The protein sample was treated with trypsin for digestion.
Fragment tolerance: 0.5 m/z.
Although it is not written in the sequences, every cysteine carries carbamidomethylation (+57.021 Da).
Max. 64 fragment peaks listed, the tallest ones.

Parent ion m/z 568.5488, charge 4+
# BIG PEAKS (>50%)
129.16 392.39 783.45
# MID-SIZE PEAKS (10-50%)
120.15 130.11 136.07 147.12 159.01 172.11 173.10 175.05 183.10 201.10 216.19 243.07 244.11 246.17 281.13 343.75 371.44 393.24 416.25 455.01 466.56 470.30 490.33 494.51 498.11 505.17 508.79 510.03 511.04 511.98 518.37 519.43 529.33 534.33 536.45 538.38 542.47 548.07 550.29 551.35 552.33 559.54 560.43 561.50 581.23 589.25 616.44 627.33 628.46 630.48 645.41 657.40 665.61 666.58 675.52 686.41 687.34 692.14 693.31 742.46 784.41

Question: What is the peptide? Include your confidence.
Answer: LSSQLSEEKWNSVPPASAGKR
Posterior probability: 99%

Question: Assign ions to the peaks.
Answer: [(159.01, "imm(W)"), (173.10, "a2+"), (175.05, "y1+"), (183.10, "b2-H2O+"), (201.10, "b2+"), (343.75, "y7++"), (392.39, "y8++"), (416.25, "b4+"), (518.37, "y5+"), (529.33, "b5+"), (542.47, "y11++"), (589.25, "y6+"), (686.41, "y7+"), (687.34, "y7+ iso1"), (783.45, "y8+"), (784.41, "y8+ iso1")]